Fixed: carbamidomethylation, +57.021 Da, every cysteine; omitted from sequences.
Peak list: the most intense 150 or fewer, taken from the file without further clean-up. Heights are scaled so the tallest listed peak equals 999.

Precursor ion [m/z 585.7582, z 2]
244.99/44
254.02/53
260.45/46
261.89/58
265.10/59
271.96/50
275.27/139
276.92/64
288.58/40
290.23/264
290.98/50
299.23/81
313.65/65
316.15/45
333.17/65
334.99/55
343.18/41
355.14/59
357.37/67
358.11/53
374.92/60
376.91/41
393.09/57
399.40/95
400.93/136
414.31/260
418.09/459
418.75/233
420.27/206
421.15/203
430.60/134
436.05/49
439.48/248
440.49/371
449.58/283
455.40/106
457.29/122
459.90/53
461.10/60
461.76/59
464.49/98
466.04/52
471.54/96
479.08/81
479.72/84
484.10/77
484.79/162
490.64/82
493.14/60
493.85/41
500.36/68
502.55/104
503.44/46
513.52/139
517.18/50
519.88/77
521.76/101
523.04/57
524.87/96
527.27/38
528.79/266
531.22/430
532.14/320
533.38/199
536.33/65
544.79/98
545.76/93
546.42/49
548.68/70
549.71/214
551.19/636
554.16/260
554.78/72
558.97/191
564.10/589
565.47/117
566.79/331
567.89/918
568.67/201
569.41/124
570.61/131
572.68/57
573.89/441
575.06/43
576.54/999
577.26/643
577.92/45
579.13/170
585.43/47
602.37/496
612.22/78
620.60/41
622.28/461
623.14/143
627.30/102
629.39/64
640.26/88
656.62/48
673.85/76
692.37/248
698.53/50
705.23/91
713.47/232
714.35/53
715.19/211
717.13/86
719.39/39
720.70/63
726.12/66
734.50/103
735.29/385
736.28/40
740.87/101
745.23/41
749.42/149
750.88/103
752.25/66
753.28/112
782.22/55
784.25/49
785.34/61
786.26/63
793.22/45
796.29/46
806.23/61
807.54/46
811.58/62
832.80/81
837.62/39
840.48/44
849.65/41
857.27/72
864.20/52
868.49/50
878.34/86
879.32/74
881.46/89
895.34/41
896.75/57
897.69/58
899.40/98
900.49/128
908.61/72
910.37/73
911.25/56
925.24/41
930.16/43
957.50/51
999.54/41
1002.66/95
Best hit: EYEM[Oxidation]ALQDR
Est. probability: 99%
Mods: oxidation on M4; Formula: C48H75N13O19S; Precursor error: -0.4 ppm; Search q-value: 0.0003
Peak identities:
265.10	a2+
290.23	y2+
418.09	y3+
531.22	y4+
551.19	b4-H2O+
576.54	p-H2O++
602.37	y5+
622.28	b5-H2O+
623.14	b5-H2O+ isotope
640.26	b5+
735.29	b6-H2O+
736.28	b6-H2O+ isotope
749.42	y6+
753.28	b6+
878.34	y7+
881.46	b7+

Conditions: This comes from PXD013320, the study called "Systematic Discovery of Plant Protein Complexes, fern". Sample organism: Ceratopteris richardii. Experimental condition: run type: fraction series; material: frond extract; extract: native extract, size exclusion chromatography. Proteolytic enzyme: trypsin. Spectra from Orbitrap Fusion. MS2 resolution: low (0.5 m/z tolerance).